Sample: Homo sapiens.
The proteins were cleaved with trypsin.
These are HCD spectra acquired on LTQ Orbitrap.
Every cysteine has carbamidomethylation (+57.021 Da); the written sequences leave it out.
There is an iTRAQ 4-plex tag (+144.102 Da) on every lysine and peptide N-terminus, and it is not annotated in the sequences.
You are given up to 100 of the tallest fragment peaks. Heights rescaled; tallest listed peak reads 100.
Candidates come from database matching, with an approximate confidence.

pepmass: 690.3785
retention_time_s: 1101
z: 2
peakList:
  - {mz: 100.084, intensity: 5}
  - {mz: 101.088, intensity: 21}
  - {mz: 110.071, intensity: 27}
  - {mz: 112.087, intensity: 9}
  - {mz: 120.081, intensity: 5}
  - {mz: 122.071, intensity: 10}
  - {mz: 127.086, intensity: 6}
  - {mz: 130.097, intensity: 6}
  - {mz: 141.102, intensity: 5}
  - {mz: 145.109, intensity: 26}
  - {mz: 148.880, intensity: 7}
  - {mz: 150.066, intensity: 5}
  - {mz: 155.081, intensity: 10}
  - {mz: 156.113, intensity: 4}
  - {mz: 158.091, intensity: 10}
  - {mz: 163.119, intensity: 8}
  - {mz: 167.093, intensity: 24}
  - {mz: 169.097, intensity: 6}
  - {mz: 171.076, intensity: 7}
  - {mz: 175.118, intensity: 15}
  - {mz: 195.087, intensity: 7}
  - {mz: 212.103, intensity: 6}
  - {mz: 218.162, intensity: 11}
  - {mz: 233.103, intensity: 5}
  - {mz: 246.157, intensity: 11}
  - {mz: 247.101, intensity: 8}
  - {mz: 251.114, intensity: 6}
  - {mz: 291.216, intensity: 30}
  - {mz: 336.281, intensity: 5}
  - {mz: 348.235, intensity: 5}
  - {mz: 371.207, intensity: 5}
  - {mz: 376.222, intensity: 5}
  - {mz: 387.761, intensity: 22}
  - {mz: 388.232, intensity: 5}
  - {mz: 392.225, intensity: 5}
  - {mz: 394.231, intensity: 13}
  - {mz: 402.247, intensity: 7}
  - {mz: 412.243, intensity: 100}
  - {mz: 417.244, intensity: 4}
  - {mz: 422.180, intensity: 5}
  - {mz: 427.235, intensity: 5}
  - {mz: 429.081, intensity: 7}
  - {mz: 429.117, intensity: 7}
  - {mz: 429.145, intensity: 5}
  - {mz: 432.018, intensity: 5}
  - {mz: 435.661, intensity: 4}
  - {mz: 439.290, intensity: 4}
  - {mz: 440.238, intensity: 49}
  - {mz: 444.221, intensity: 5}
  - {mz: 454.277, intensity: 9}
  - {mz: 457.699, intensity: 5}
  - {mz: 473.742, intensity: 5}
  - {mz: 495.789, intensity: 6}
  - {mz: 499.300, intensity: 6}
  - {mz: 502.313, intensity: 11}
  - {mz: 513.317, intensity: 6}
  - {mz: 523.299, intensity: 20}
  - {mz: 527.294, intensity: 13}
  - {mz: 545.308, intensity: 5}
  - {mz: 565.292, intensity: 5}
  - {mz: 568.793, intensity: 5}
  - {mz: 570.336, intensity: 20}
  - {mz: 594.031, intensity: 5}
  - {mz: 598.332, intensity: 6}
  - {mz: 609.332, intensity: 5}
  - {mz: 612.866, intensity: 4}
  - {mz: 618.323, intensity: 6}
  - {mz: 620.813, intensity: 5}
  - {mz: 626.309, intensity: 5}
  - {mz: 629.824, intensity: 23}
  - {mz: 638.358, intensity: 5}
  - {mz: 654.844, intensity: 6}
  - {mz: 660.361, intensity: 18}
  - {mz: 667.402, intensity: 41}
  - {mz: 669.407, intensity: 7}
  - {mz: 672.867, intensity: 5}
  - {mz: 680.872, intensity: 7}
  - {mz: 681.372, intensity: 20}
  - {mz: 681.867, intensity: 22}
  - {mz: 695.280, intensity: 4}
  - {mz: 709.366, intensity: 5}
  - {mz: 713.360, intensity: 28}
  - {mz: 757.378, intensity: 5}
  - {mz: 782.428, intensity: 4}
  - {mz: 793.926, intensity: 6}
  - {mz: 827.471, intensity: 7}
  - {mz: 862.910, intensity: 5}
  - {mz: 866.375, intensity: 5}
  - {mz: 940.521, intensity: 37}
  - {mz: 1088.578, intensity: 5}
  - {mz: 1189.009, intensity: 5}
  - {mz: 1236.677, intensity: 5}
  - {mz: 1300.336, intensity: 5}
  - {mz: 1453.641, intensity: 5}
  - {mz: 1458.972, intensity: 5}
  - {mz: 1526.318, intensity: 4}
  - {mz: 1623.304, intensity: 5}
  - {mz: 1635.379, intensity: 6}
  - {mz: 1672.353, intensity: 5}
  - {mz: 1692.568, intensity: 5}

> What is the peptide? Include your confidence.
1. TGHP[Oxidation]GTVGPAGIR (prob. 90%)

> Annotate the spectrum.
175.118 → y1
513.317 → y5
570.336 → y6
669.407 → y7
827.471 → y9
940.521 → y10
246.157 → b1
440.238 → b3
158.091 → y1-NH3
473.742 → b9-H2O++
218.162 → a1
412.243 → a3
681.372 → prec-H2O++
681.867 → prec-NH3++
110.071 → imm(H)
112.087 → imm(R-NH3)
145.109 → cleaved tag

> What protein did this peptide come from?
Collagen alpha-2(I) chain (COL1A2, P08123), residues 1068 to 1080.

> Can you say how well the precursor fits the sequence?
The m/z should be 690.3792 in theory, so the error is -1.0 ppm.

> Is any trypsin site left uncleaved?
None.